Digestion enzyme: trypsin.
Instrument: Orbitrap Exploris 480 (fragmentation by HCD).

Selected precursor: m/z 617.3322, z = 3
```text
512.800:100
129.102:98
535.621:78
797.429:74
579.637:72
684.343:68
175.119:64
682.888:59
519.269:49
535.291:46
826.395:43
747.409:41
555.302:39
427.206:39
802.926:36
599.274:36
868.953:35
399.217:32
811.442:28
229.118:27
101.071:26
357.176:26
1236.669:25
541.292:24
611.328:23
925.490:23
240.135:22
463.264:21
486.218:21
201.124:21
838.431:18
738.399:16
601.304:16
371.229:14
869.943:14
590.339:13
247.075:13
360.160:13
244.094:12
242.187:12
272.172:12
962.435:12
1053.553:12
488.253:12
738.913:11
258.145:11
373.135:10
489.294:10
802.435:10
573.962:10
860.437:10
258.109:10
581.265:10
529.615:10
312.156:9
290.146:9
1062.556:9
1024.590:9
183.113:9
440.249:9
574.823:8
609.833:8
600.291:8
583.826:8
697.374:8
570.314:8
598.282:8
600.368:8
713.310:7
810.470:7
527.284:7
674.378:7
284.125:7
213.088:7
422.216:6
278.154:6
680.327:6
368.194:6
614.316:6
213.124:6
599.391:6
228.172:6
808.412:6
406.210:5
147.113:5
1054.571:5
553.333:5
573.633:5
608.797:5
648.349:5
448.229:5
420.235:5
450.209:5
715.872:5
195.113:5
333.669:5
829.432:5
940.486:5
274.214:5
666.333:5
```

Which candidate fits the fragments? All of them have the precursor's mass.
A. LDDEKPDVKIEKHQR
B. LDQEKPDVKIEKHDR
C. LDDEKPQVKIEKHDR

B

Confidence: high
Fragment annotation:
175.119  y1
290.146  y2
427.206  y3
555.302  y4
278.154  y4 2+
684.343  y5
797.429  y6
399.217  y6 2+
463.264  y7 2+
1024.590  y8
512.800  y8 2+
570.314  y9 2+
1236.669  y10
682.888  y11 2+
747.409  y12 2+
811.442  y13 2+
541.292  y13 3+
868.953  y14 2+
579.637  y14 3+
229.118  b2
357.176  b3
486.218  b4
614.316  b5
826.395  b7
1053.553  b9
527.284  b9 2+
583.826  b10 2+
648.349  b11 2+
838.431  b14 2+
666.333  y5-H2O
333.669  y5-H2O 2+
609.833  y10-H2O 2+
674.378  y11-NH3 2+
738.399  y12-H2O 2+
802.435  y13-H2O 2+
802.926  y13-NH3 2+
860.437  y14-NH3 2+
574.823  b10-H2O 2+
829.432  b14-H2O 2+
201.124  a2
611.328  prec-H2O 3+
925.490  prec 2+
213.088  int(PD)
228.172  int(VK)
240.135  int(EK-H2O)
242.187  int(KI)
244.094  int(DQ)
258.109  int(QE)
258.145  int(EK)
312.156  int(PDV)
371.229  int(KIE)
373.135  int(DQE)
440.249  int(KPDV)
553.333  int(PDVKI)
101.071  imm Q